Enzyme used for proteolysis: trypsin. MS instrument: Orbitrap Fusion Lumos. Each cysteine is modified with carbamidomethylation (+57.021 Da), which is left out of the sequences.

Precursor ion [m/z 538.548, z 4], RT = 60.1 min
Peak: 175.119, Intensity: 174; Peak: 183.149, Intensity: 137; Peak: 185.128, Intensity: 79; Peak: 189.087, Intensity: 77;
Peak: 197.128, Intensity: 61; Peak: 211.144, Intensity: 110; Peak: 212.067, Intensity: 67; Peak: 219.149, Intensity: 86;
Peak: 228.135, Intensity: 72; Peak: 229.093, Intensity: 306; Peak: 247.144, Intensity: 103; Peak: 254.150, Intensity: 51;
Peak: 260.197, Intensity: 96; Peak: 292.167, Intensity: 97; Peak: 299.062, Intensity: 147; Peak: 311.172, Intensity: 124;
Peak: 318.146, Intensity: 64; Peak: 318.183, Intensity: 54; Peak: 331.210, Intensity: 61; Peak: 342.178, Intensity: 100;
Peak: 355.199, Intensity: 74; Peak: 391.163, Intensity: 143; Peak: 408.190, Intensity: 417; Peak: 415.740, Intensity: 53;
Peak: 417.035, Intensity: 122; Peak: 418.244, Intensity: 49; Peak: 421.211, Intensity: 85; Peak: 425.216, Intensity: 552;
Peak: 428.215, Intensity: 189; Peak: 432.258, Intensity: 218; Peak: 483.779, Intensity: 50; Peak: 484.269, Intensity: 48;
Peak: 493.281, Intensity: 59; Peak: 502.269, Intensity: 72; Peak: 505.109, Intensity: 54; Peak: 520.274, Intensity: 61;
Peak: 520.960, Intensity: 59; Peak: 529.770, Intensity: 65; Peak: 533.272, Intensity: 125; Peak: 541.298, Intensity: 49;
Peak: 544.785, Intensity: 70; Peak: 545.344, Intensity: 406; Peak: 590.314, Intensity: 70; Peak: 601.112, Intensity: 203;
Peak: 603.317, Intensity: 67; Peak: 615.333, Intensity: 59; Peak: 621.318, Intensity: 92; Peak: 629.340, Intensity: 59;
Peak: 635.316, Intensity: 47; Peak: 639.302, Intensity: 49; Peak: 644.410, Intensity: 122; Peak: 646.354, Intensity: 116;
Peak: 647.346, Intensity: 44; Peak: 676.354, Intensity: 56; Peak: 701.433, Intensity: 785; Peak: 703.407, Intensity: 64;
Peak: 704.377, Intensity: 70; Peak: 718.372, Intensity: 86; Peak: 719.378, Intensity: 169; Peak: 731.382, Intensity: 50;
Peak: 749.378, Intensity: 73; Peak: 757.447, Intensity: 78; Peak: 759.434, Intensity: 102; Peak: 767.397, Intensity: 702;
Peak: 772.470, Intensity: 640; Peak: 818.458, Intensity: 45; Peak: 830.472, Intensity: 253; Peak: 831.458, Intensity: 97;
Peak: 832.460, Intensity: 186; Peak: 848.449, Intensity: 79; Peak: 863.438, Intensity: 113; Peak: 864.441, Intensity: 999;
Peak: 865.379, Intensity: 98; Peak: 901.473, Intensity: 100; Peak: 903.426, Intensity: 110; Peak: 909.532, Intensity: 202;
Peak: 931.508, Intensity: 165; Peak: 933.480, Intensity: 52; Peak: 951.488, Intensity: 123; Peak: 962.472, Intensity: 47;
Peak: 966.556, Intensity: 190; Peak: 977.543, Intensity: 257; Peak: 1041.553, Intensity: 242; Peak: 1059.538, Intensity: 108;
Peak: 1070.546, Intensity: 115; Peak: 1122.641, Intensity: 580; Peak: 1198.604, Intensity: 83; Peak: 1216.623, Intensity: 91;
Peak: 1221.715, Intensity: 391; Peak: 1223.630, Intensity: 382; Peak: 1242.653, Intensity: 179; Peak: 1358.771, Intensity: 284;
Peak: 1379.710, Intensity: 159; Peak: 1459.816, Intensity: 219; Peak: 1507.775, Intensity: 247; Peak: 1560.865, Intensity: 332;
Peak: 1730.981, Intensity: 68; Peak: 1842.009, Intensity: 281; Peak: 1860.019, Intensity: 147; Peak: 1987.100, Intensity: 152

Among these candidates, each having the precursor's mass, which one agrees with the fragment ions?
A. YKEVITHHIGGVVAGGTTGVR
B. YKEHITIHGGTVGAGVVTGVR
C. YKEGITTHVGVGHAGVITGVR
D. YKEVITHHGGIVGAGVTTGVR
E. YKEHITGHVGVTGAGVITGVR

Answer C: YKEGITTHVGVGHAGVITGVR. How many b and y ions does each candidate match? 11 for A, 7 for B, 23 for C, 9 for D and 14 for E.

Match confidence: very high
Ion assignments:
y1+	175.119
AGV internal	228.135
b2+	292.167
y3+	331.210
b3+	421.211
y4+	432.258
y10++	483.779
y16+++	520.960
y5+	545.344
y6+	644.410
y7+	701.433
y8+	772.470
y9+	909.532
y10+	966.556
y12+	1122.641
y13+	1221.715
b12+	1242.653
y14+	1358.771
b13+	1379.710
y15+	1459.816
b15+	1507.775
y16+	1560.865
y18+	1730.981
y19-H2O+	1842.009
y19+	1860.019